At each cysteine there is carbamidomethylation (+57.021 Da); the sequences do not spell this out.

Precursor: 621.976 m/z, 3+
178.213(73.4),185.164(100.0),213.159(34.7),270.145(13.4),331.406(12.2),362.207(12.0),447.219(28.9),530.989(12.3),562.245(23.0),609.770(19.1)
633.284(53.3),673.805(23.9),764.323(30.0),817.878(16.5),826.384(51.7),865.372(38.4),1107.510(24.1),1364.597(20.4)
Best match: VISSIEQK(+114.04)TMADGNEK
ID confidence: 0.99
Modifications: a diglycine remnant of ubiquitin on K8; Chemical formula: C76H130N22O30S; Bonds covered: 8 of 15; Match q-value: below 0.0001; Protein: 14-3-3 protein eta (YWHAH, Q04917); Location: 62-77; Organism: Homo sapiens
Labelled peaks: 185.164 a2 | 213.159 b2 | 447.219 y4 | 562.245 y5 | 609.770 y10-17^2 | 633.284 y6 | 673.805 y11-18^2 | 764.323 y7 | 826.384 y14^2 | 865.372 y8 | 1107.510 y9 | 1364.597 y11

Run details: Derived from Homo sapiens. Sample conditions: strain: HEK293T; material: cells; genotype: mysterin RZ finger mutant (H4509A) overexpression; extract: K-ε-GG ubiquitin remnant peptide enrichment. The proteins were cleaved with trypsin. Fragmentation: HCD; instrument: Orbitrap Fusion Lumos.